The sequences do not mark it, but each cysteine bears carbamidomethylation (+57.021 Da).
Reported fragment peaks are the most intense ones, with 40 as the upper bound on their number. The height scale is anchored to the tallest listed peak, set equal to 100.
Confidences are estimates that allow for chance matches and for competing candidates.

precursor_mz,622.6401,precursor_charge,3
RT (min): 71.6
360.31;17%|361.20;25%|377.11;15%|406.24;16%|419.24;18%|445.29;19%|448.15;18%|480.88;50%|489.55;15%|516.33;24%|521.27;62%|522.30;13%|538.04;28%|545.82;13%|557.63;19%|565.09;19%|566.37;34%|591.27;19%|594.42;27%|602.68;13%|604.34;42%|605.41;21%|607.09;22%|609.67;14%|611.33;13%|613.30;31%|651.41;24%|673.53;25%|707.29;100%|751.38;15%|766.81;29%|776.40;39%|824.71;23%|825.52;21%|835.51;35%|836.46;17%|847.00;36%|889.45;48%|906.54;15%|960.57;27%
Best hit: FAEAFPLLAAQWDACR (confident)
Formula: C86H124N22O23S
Share of listed intensity explained: 57%
Protein: Treble clef zinc finger domain-containing protein (Tb07.10C21.240, Q582I9)
Protein's organism: Trypanosoma brucei
Measured neutral mass: 1864.898 Da
Fragment ions:
y3 406.24
y4 521.27
y5 707.29
y6 835.51
y7 906.54
y8²⁺ 489.55
y9²⁺ 545.82
y10²⁺ 602.68
y14²⁺ 824.71
b4 419.24
b5 566.37
b7 776.40
b8 889.45
b8²⁺ 445.29
b9 960.57
b9²⁺ 480.88
b10²⁺ 516.33
b12²⁺ 673.53
y4 13C 522.30
y6 13C 836.46

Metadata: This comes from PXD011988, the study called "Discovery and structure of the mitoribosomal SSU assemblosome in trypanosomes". The sample comes from Trypanosoma brucei brucei TREU927. The sample: strain: TREU927; material: affinity-purified mitoribosomal small subunit assembly intermediate. Protease used: trypsin. Data were collected on LTQ Orbitrap Elite. Low-resolution MS/MS; allow 0.5 m/z on fragment masses.